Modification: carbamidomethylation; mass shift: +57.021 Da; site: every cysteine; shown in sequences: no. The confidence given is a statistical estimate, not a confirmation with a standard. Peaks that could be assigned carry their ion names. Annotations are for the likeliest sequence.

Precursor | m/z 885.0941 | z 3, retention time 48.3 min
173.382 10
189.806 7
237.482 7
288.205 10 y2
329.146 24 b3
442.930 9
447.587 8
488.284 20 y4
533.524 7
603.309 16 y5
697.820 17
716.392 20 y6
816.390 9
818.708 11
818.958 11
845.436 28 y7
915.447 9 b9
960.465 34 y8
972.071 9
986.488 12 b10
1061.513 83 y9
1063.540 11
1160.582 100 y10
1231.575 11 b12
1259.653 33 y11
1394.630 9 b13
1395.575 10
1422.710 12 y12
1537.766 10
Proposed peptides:
- AEQLSDSIAAMNYVVTDELDAELR - confident, 99%
Mods: none; Formula: C112H181N29O43S; Theoretical neutral mass: 2652.2589 Da; From protein: L-glyceraldehyde 3-phosphate reductase (gpr3, A0A0D8FSN1); Location: 296-319; Taxon: Ferrimicrobium acidiphilum

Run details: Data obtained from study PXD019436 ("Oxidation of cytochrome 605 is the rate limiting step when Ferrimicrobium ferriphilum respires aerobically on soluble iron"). The sample originates from Ferrimicrobium acidiphilum DSM 19497. Conditions of this sample: strain: DSM 19497; material: cells. Digested with trypsin. The measurements used Orbitrap Fusion as the mass spectrometer and HCD for fragmentation.